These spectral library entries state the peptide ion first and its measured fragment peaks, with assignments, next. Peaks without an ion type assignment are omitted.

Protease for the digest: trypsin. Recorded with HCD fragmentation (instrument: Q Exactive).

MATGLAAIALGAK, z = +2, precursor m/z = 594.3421
86.10 61 immonium L/I
104.05 52 immonium M
147.11 6 y1
175.09 60 a2
185.13 9 int LA
200.14 11 y2-H2O
201.12 6 y2-NH3
203.08 56 b2
272.16 9 int TGL
275.17 20 y3
304.13 16 b3
343.14 13 b4-H2O
343.19 14 int ATGL
388.25 18 y4
456.23 9 b5-H2O
459.29 27 y5
484.30 14 y11-H2O++
519.82 10 y12-H2O++
572.37 24 y6
585.34 17 precursor-H2O++
585.83 5 precursor-NH3++
643.41 60 y7
714.45 100 y8
827.53 19 y9
884.55 58 y10
985.60 47 y11
1056.63 19 y12
Confidence: confident, 99%

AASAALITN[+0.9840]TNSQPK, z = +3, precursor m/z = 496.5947
115.09 69 a2
129.10 31 y1-H2O
143.08 62 b2
147.11 27 y1
159.08 27 int AS
185.13 17 int AL
212.10 17 b3-H2O
215.14 31 int IT
217.08 29 int TN[+0.9840]
230.11 62 b3
244.16 65 y2
283.14 20 b4-H2O
301.15 22 b4
343.20 31 int SAAL
354.18 22 b5-H2O
372.19 42 b5
459.25 33 y4
467.26 47 b6-H2O
485.27 49 b6
573.30 40 y5
674.34 58 y6
789.37 69 y7
872.41 28 y8-H2O
890.42 100 y8
1003.49 17 y9
Confidence: confident, 99%